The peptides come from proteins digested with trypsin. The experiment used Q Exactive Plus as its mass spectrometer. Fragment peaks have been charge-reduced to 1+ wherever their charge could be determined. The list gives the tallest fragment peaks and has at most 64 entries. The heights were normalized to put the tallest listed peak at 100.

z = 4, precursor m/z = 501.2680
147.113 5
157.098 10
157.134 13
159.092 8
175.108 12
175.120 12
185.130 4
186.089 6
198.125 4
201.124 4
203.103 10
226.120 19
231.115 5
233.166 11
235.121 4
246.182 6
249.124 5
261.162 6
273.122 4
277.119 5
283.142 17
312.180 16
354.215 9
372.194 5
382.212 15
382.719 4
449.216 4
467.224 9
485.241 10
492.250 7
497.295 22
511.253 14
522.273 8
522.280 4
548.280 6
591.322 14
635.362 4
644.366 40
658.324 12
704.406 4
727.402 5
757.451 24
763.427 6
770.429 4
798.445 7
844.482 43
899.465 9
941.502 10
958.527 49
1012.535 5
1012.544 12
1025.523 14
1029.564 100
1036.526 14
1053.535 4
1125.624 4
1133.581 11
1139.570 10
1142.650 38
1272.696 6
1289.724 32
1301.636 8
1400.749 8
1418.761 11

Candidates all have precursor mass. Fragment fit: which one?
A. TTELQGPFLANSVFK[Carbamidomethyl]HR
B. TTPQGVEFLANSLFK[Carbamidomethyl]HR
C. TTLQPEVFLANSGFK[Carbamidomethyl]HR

B, i.e. TTPQGVEFLANSLFK[Carbamidomethyl]HR. Matched fragment ions of the b and y series: 5 for A, 13 for B and 6 for C.

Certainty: fairly high, 90%
Assigned peaks: 157.098 (internal GV) | 157.134 (internal LA-CO) | 175.108 (a2) | 175.120 (y1) | 185.130 (internal LA) | 186.089 (internal QG) | 198.125 (internal PQ-CO) | 201.124 (internal SL) | 203.103 (b2) | 226.120 (internal PQ) | 233.166 (internal FL-CO) | 249.124 (internal EF-CO) | 261.162 (internal FL) | 273.122 (internal ANS) | 277.119 (internal EF) | 283.142 (internal PQG) | 312.180 (y2) | 382.212 (internal PQGV) | 467.224 (b5-H2O) | 485.241 (b5) | 497.295 (y3) | 511.253 (internal PQGVE) | 644.366 (y4) | 658.324 (internal PQGVEF) | 757.451 (y5) | 844.482 (y6) | 941.502 (y7-NH3) | 958.527 (y7) | 1012.535 (y8-NH3) | 1029.564 (y8) | 1125.624 (y9-NH3) | 1142.650 (y9) | 1272.696 (y10-NH3) | 1289.724 (y10) | 1400.749 (y11-H2O) | 1418.761 (y11)